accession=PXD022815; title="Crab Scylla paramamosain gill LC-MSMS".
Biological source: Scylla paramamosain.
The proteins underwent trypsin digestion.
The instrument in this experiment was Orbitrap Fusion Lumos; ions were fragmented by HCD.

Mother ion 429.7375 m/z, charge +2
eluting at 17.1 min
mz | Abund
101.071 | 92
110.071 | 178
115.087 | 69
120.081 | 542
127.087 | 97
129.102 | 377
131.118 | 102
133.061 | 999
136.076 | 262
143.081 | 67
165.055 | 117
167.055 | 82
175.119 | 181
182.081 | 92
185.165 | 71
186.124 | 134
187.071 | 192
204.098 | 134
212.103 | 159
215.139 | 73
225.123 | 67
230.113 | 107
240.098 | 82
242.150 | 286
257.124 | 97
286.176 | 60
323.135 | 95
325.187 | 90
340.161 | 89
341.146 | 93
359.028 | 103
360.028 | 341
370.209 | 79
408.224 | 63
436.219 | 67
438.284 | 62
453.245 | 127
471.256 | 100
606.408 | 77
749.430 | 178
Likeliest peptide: LQVDEVR [fair, 80%]
Peaks accounted for: Q immonium at 101.071 | y1 at 175.119 | b2-NH3 at 225.123 | b2 at 242.150